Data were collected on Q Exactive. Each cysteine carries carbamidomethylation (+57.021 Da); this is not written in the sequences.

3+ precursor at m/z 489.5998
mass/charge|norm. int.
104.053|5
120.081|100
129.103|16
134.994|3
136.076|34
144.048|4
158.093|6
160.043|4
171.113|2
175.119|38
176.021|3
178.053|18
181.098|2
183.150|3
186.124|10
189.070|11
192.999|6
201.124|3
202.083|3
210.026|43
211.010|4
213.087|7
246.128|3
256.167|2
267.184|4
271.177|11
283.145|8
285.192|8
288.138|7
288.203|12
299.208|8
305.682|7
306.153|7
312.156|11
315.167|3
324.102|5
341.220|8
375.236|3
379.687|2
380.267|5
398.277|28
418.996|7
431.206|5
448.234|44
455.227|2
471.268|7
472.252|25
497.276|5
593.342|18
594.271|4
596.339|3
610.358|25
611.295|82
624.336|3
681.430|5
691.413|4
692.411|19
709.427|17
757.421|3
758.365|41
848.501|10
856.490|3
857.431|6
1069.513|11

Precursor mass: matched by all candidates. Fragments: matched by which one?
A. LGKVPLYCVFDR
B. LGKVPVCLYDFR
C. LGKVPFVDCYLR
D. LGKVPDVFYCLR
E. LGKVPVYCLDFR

D, peptide LGKVPDVFYCLR.

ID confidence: 99%
Interpreted peaks:
  175.119 y1
  288.203 y2
  448.234 y3
  611.295 y4
  306.153 y4++
  758.365 y5
  379.687 y5++
  857.431 y6
  1069.513 y8
  171.113 b2
  299.208 b3
  398.277 b4
  610.358 b6
  305.682 b6++
  709.427 b7
  856.490 b8
  158.093 y1-NH3
  271.177 y2-NH3
  431.206 y3-NH3
  594.271 y4-NH3
  380.267 b4-H2O
  691.413 b7-H2O
  681.430 a7
  186.124 int(GK)
  213.087 int(PD)
  285.192 int(GKV)
  312.156 int(VPD)
  324.102 int(YC)
  120.081 immonium F
  136.076 immonium Y